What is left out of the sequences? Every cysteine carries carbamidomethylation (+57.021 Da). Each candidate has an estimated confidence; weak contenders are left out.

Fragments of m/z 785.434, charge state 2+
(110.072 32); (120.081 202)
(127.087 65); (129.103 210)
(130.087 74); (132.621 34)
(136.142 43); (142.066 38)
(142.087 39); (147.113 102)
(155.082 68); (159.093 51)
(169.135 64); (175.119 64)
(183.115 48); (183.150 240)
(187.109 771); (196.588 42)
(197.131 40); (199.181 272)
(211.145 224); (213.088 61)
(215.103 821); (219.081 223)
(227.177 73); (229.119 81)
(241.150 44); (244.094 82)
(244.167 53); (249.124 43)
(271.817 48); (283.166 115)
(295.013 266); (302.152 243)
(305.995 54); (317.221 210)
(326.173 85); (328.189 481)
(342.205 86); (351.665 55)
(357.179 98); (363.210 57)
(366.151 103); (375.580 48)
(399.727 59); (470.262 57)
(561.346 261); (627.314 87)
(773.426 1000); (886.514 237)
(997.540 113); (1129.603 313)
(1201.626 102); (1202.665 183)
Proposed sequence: DVIIDQLPDLMGLK
Certainty: 0.99
Modified residues: none | Neutral mass: 1568.853 Da
Explained peaks:
147.113  y1
317.221  y3
561.346  y5
773.426  y7
886.514  y8
1129.603  y10
215.103  b2
328.189  b3
129.103  y1-H2O
130.087  y1-NH3
997.540  y9-NH3
187.109  a2
183.150  int. LP-CO
199.181  int. II-CO
211.145  int. LP
213.088  int. PD
227.177  int. II
229.119  int. ID
244.094  int. DQ
326.173  int. LPD
342.205  int. IID
357.179  int. IDQ
470.262  int. IIDQ

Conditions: The origin of the sample is Homo sapiens. Protease: trypsin. Fragmentation used: HCD.